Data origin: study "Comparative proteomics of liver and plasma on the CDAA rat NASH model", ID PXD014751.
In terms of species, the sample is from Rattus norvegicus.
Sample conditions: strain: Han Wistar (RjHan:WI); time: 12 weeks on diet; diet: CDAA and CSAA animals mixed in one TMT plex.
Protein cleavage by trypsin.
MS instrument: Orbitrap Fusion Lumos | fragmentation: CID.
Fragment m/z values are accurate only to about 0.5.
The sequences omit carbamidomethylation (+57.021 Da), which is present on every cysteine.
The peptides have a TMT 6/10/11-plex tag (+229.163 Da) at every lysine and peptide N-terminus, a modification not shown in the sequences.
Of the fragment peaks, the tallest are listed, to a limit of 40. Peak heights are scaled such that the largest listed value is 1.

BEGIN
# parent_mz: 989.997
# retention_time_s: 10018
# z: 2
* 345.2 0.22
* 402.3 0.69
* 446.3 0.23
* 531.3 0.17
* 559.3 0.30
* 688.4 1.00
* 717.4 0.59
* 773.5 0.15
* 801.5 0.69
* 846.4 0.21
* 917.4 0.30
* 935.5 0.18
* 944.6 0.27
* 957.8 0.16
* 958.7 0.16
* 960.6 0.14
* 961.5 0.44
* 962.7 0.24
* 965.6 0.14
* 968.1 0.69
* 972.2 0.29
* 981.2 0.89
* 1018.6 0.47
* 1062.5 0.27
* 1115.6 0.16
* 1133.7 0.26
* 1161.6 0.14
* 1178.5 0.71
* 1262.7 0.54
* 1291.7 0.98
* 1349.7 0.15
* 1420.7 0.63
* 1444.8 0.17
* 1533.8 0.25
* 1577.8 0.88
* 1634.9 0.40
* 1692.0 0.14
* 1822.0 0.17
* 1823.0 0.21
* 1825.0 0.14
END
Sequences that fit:
* DTIELCTAESIDNLR: 99%
Calculated monoisotopic mass: 1977.9880 Da
Backbone bonds with an ion: 12 of 14
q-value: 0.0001
Protein: Phospholipid-transporting ATPase (Atp11c, D3ZFC5)
Protein positions: 192-206
Observed mass: 1977.979 Da
Peak labels: 345.2 b1; 402.3 y3; 446.3 b2; 531.3 a3; 559.3 b3; 688.4 b4; 717.4 y6; 773.5 a5; 801.5 b5; 846.4 y7; 917.4 y8; 961.5 b6; 962.7 b6 iso1; 981.2 parent-H2O++; 1018.6 y9; 1062.5 b7; 1115.6 b8-H2O; 1133.7 b8; 1161.6 y10-NH3; 1178.5 y10; 1262.7 b9; 1291.7 y11; 1349.7 b10; 1420.7 y12; 1444.8 b11-H2O; 1533.8 y13; 1577.8 b12; 1634.9 y14; 1692.0 b13